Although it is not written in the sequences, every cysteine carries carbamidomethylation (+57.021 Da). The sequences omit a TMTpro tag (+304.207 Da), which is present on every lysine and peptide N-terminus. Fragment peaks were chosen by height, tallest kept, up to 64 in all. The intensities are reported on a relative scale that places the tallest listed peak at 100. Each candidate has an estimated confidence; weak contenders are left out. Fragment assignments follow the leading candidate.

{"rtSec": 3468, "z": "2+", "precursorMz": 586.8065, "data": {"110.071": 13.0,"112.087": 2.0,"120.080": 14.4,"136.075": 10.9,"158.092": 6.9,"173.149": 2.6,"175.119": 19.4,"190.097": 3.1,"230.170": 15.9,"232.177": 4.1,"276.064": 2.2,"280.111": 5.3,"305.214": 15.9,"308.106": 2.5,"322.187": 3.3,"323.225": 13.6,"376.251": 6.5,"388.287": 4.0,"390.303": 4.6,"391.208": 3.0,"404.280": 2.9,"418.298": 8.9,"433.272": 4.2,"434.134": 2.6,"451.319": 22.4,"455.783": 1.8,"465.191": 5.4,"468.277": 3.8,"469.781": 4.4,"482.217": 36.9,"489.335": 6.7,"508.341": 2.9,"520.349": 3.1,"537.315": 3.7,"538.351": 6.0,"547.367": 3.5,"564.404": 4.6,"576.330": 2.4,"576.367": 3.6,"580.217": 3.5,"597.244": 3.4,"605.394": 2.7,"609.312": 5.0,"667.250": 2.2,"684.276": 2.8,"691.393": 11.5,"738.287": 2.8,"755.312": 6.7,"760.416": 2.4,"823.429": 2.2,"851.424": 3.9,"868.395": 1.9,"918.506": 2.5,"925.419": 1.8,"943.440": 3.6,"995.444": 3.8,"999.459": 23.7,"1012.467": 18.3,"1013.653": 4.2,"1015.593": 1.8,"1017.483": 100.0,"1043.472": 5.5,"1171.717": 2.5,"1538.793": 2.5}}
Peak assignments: 112.09 = imm. R-NH3, 120.08 = imm. F, 158.09 = y1-NH3, 175.12 = y1, 305.21 = cleaved tag, 322.19 = y2, 390.30 = a1, 418.30 = b1, 434.13 = int ASDC, 465.19 = y3-NH3, 482.22 = y3, 489.34 = b2, 576.37 = b3, 580.22 = y4-NH3, 597.24 = y4, 667.25 = y5-NH3, 684.28 = y5, 691.39 = b4, 738.29 = y6-NH3, 755.31 = y6, 823.43 = a5, 851.42 = b5
Putative peptide: IASDCFR
Posterior probability: 99%
Other candidates: n/a
Calculated monoisotopic mass: 1171.5980 Da; Error: +0.4 ppm; Intensity explained: 34%; Bonds covered: 6 of 6; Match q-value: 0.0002; Order not shown by the fragments: none

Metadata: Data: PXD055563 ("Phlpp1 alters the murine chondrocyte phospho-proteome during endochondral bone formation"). The sample was prepared from Mus musculus. Sample details: material: chondrocytes; extract: total protein (unenriched); fraction: 03. The proteins had been digested by trypsin. Spectra from Orbitrap Fusion Lumos.